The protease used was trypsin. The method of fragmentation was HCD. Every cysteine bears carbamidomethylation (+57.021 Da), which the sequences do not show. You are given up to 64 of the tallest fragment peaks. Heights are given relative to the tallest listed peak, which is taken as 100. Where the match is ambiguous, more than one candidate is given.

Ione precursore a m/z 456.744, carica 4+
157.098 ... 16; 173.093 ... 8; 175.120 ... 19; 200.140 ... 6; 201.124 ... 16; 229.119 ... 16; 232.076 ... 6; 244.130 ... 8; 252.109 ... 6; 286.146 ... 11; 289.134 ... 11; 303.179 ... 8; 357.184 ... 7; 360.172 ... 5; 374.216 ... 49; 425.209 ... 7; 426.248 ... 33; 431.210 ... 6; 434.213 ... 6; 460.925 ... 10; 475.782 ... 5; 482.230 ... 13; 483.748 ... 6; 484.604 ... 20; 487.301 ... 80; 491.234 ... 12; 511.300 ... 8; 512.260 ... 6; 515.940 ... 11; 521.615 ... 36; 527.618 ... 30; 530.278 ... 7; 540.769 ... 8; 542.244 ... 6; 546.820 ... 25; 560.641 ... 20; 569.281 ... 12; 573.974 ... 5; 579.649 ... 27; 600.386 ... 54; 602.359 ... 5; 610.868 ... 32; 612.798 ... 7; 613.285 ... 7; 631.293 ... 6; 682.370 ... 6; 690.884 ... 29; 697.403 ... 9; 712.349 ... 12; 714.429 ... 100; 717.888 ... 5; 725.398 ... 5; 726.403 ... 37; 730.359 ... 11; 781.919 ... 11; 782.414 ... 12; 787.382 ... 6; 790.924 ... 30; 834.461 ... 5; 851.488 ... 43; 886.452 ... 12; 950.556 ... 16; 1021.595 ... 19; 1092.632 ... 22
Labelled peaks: 157.098 -> int(GV), 175.120 -> y1, 200.140 -> int(KA), 201.124 -> int(VE-CO), 229.119 -> int(VE), 232.076 -> int(AC), 244.130 -> b3, 252.109 -> int(HN), 289.134 -> int(CK), 303.179 -> y2, 360.172 -> int(ACK), 374.216 -> y3, 426.248 -> y7++, 431.210 -> int(ACKA), 460.925 -> y12+++, 475.782 -> y8++, 484.604 -> y13+++, 487.301 -> y4, 511.300 -> y9++, 527.618 -> y14+++, 546.820 -> y10++, 560.641 -> y15+++, 579.649 -> y16+++, 600.386 -> y5, 602.359 -> y11-NH3++, 610.868 -> y11++, 612.798 -> b12++, 682.370 -> y12-NH3++, 690.884 -> y12++, 697.403 -> y6-NH3, 714.429 -> y6, 717.888 -> y13-NH3++, 726.403 -> y13++, 781.919 -> y14-H2O++, 782.414 -> y14-NH3++, 790.924 -> y14++, 834.461 -> y7-NH3, 851.488 -> y7, 950.556 -> y8, 1021.595 -> y9, 1092.632 -> y10
Leading candidate: SGVEACKAAVHNLLAQR
Probability correct: 0.99
Other contenders: none in contention
Modifications: only the fixed ones
Molecular formula: C76H130N26O24S
Matched intensity: 80%
Bonds covered: 16 of 16
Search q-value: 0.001
Residues whose order the peaks leave open: none